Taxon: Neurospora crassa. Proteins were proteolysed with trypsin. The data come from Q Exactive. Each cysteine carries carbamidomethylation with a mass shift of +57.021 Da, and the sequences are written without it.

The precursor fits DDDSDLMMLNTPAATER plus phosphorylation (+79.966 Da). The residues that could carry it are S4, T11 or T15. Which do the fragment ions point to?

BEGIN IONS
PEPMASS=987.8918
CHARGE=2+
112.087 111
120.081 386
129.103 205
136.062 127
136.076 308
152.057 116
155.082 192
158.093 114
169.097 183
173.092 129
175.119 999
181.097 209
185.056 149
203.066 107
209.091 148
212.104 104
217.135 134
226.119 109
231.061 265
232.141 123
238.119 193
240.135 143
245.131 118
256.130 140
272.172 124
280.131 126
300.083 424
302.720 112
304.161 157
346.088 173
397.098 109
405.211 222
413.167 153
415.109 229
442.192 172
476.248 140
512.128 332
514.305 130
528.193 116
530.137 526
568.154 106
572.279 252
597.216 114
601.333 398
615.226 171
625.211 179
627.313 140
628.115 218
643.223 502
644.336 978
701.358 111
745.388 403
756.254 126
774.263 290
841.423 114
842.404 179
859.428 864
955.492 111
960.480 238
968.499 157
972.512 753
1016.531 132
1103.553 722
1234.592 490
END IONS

Judged by y(8) at 859.428, y(9) at 972.512 and y(10) at 1103.553, the fit is to S4 and not to T11. The assignment to S4 agrees with y(6) at 644.336, y(8) at 859.428 and y(9) at 972.512, while the assignment to T15 does not. site: S4 | peptide: DDDS[Phospho]DLMMLNTPAATER.

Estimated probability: 0.99
Peak annotations: 112.087: R-NH3 immonium | 155.082: internal AT-H2O | 158.093: y(1)-NH3 | 169.097: internal PA | 173.092: internal AT | 175.119: y(1) | 203.066: a(2) | 217.135: internal LM-CO | 231.061: b(2) | 240.135: internal PAA | 245.131: internal LM | 304.161: y(2) | 346.088: b(3) | 405.211: y(3) | 415.109: b(4)-H3PO4 | 476.248: y(4) | 530.137: b(5)-H3PO4 | 627.313: y(6)-NH3 | 628.115: b(5) | 643.223: b(6)-H3PO4 | 644.336: y(6) | 745.388: y(7) | 774.263: b(7)-H3PO4 | 841.423: y(8)-H2O | 842.404: y(8)-NH3 | 859.428: y(8) | 955.492: y(9)-NH3 | 972.512: y(9) | 1103.553: y(10) | 1234.592: y(11)